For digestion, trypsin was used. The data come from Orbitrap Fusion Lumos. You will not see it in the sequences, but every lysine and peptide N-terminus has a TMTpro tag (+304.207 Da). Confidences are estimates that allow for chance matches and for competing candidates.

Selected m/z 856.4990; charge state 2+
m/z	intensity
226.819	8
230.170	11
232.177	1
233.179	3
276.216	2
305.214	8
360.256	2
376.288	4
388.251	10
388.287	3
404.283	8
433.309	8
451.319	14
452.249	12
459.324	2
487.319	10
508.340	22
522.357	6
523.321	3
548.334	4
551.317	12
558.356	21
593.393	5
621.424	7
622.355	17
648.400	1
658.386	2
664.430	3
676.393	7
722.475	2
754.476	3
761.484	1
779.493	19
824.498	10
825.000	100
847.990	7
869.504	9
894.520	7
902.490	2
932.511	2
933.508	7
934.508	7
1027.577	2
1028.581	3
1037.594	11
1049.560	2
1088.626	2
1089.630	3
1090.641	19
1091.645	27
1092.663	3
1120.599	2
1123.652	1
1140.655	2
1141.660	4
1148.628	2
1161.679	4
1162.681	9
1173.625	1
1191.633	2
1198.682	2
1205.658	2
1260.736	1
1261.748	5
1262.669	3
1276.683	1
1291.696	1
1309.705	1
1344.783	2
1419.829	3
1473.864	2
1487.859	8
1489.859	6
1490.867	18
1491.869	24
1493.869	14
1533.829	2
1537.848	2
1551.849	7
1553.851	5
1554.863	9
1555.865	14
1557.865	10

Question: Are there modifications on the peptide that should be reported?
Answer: Yes; oxidation on M1.

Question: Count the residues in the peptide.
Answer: The peptide has 11 residues.

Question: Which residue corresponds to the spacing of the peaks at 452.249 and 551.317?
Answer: A residue mass of 99.068, that of valine (V), matches the observed gap of 99.068.

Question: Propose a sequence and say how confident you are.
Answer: M[+15.9949]VAPVDGTIGK
Match probability: 0.99

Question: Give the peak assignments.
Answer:
y1 +K	451.32
y2 +G	508.34
y3 +I	621.42
y4 +T	722.48
y5 +G	779.49
y6 +D	894.52
y8 +PV	1090.64
y9 +A	1161.68
y10 +V	1260.74
b1 +M[+15.9949]	452.25
b2 +V	551.32
b3 +A	622.36
b6 +PVD	933.51
y1-H2O	433.31
y5-H2O	761.48
b2-CH4SO	487.32
b3-CH4SO	558.36
b5-CH4SO	754.48
b6-CH4SO	869.50
b8-CH4SO	1027.58
b9-CH4SO	1140.66
a2	523.32
precursor-CH4SO++	824.50
precursor-NH3++	847.99
cleaved tag	305.21
b6 13C	934.51

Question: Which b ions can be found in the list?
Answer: b1, b2, b3 and b6.

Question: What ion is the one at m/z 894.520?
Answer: The peak at m/z 894.520 is assigned to y6, which represents the last 6 residues (DGTIGK), charge 1+.

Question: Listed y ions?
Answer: y1, y2, y3, y4, y5, y6, y8, y9 and y10.